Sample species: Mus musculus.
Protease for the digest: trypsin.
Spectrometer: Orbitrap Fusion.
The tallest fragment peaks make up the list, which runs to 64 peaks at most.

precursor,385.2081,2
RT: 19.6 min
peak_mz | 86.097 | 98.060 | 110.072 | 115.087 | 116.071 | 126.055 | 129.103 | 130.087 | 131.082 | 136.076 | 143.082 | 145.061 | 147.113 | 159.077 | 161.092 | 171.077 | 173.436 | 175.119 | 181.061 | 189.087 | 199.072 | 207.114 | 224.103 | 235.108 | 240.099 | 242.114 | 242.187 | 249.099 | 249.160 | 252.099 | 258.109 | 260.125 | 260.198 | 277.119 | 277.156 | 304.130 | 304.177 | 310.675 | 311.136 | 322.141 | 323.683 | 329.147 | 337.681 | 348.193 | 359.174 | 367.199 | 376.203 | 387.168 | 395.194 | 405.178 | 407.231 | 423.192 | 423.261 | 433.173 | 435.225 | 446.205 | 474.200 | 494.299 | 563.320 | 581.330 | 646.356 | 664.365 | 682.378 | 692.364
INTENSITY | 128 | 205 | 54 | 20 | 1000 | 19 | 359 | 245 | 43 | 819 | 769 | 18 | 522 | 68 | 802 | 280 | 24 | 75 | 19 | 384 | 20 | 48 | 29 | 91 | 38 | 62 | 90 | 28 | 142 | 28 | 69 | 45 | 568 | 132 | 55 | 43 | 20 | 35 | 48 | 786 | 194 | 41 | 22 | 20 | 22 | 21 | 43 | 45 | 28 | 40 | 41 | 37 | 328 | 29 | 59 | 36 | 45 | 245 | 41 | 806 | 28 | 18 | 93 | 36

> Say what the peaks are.
y1 (147.11); y2 (260.20); y3 (423.26); y4 (494.30); y5 (581.33); y6 (682.38); b2 (189.09); y1-H2O (129.10); y1-NH3 (130.09); y2-H2O (242.19); y5-H2O (563.32); y6-H2O (664.37); b2-H2O (171.08); b3-H2O (258.11); b4-H2O (329.15); a2 (161.09); precursor-H2O++ (376.20); internal SA-CO (131.08); internal SA (159.08); internal AY-CO (207.11); internal AY (235.11); internal TSA-H2O (242.11); internal YL-CO (249.16); internal TSA (260.13); internal YL (277.16); internal SAY-H2O (304.13); internal SAY (322.14); internal AYL (348.19); internal TSAY (423.19); internal SAYL (435.23); Imm-L/I (86.10); Imm-Y (136.08)

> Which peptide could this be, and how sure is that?
- STSAYLK | 99%

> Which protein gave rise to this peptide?
Alpha-1B-glycoprotein (A1bg, Q19LI2), residues 468 to 474.

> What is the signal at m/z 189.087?
The ion at m/z 189.087 is b2, corresponding to the first 2 residues (ST), charge 1+.

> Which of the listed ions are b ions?
b2.